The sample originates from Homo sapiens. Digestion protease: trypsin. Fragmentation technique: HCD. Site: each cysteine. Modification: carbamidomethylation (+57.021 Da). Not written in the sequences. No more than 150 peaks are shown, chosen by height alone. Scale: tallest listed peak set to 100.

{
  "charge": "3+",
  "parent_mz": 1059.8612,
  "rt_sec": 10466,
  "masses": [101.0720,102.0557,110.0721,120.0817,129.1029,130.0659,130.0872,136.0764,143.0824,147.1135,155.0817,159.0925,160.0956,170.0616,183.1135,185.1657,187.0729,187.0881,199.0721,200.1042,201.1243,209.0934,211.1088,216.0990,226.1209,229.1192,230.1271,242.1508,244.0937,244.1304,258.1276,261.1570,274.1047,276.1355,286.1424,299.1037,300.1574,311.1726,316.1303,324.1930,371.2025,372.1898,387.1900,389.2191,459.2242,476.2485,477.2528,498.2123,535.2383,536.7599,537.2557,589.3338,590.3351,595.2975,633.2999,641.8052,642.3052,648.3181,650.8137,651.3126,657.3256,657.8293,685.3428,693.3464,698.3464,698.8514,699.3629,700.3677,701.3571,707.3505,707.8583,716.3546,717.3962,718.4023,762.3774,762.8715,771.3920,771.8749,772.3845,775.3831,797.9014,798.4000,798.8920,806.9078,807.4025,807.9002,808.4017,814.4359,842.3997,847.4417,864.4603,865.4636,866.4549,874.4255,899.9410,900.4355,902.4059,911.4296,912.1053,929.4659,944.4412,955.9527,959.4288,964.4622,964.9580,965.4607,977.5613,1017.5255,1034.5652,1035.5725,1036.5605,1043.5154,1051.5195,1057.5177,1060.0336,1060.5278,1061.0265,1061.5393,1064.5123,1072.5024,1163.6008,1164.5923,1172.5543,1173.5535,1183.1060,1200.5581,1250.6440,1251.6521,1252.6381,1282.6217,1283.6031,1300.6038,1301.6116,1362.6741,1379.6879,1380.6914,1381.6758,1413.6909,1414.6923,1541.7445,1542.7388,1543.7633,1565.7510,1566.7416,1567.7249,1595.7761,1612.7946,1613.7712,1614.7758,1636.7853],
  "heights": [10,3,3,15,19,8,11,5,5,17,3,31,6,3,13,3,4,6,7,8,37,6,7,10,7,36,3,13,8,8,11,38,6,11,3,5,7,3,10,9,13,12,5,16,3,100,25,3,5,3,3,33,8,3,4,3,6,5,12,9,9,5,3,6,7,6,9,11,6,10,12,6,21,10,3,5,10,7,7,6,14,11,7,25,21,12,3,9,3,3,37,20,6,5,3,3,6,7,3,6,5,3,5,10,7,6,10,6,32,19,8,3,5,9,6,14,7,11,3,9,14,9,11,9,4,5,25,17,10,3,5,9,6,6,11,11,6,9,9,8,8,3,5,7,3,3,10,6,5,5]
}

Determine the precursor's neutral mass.
By the relation M = (m/z − 1.00728) × 3, M is 3176.562 Da.

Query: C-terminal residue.
That is lysine (K).

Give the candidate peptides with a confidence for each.
EVLGSATRDQDQLQAWESEGLFQISQNK
Certainty: 0.99
Runners-up: none found

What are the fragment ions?
101.0720 imm(Q), 102.0557 a1, 120.0817 imm(F), 129.1029 y1-H2O, 130.0872 y1-NH3, 147.1135 y1, 159.0925 imm(W), 160.0956 imm(W) isotope, 187.0729 EG internal, 200.1042 QA internal, 201.1243 a2, 211.1088 b2-H2O, 216.0990 SQ internal, 229.1192 b2, 242.1508 QL internal, 244.0937 DQ internal, 244.1304 y2-NH3, 261.1570 y2, 274.1047 SEG internal, 276.1355 FQ internal, 300.1574 EGL internal, 316.1303 WE internal, 324.1930 b3-H2O, 371.2025 y3-H2O, 372.1898 y3-NH3, 387.1900 SEGL internal, 389.2191 y3, 459.2242 y4-NH3, 476.2485 y4, 477.2528 y4 isotope, 589.3338 y5, 590.3351 y5 isotope, 641.8052 b12-H2O 2+, 642.3052 b12-NH3 2+, 650.8137 b12 2+, 651.3126 b12 2+ isotope, 698.3464 b13-H2O 2+, 698.8514 b13-H2O 2+ isotope, 700.3677 y6-NH3, 707.3505 b13 2+, 707.8583 b13 2+ isotope, 717.3962 y6, 718.4023 y6 isotope, 762.3774 b14-H2O 2+, 762.8715 b14-NH3 2+, 771.3920 b14 2+, 797.9014 b15-H2O 2+, 798.4000 b15-H2O 2+ isotope, 806.9078 b15 2+, 807.4025 b15 2+ isotope, 807.9002 b15 2+ 2nd isotope, 808.4017 b15 2+ 3rd isotope, 814.4359 b8, 847.4417 y7-NH3, 864.4603 y7, 865.4636 y7 isotope, 874.4255 y15-NH3 2+, 899.9410 b16 2+, 900.4355 b16 2+ isotope, 929.4659 b9, 955.9527 b17-NH3 2+, 964.4622 b17 2+, 964.9580 b17 2+ isotope, 965.4607 b17 2+ 2nd isotope, 977.5613 y8, 1017.5255 y9-NH3, 1034.5652 y9, 1035.5725 y9 isotope, 1057.5177 b10, 1072.5024 b19 2+, 1163.6008 y10, 1172.5543 b11, 1173.5535 b11 isotope, 1250.6440 y11, 1251.6521 y11 isotope, 1282.6217 b12-H2O, 1283.6031 b12-NH3, 1300.6038 b12, 1301.6116 b12 isotope, 1362.6741 y12-NH3, 1379.6879 y12, 1380.6914 y12 isotope, 1381.6758 y24-NH3 2+, 1413.6909 b13, 1414.6923 b13 isotope, 1541.7445 b14, 1542.7388 b14 isotope, 1565.7510 y13, 1566.7416 y13 isotope, 1595.7761 b15-NH3, 1612.7946 b15, 1636.7853 y14

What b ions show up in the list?
b2, b8, b9, b10, b11, b12, b13, b14, b15, b16, b17 and b19.